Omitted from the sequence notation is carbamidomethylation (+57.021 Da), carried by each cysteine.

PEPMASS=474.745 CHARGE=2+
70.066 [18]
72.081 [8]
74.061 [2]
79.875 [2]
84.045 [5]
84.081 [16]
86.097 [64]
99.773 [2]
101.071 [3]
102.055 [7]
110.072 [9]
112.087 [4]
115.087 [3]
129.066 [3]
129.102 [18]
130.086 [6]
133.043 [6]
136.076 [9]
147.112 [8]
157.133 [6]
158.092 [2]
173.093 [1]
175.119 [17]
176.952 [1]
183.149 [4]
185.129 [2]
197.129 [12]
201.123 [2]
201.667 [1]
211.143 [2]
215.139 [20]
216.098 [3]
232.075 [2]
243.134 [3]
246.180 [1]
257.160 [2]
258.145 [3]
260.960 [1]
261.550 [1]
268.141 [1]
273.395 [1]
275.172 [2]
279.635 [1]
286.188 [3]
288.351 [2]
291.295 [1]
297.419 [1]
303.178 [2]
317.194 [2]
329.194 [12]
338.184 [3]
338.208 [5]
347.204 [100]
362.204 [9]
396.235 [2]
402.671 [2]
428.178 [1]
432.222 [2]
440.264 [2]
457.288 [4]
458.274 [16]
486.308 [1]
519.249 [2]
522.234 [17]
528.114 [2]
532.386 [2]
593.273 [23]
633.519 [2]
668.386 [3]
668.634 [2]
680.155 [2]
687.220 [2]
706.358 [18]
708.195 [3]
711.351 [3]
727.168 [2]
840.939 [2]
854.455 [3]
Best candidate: EILACSQK (prob. 99%)
Modifications: only the fixed ones
Formula: C39H69N11O14S
Explained intensity: 43%
Bond coverage: 6 of 7
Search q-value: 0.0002
Precursor neutral mass: 947.475 Da
Marked peaks: immonium E-H2O (84.045), immonium K-NH3 (84.081), immonium L/I (86.097), immonium Q (101.071), a1 (102.055), y1-H2O (129.102), y1-NH3 (130.086), immonium C(cam) (133.043), y1 (147.112), a2 (215.139), b2 (243.134), y2-H2O (257.160), y2-NH3 (258.145), y2 (275.172), b3-H2O (338.208), y3 (362.204), y4 (522.234), y5 (593.273), y6 (706.358)

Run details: The sample comes from Schistosoma mansoni. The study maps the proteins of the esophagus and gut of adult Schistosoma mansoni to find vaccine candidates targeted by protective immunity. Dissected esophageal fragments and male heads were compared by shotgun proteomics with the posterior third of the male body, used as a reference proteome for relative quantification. Recorded for this sample: material: esophageal fragment; time: adult, 45 days after mouse infection. Protease for the digest: trypsin.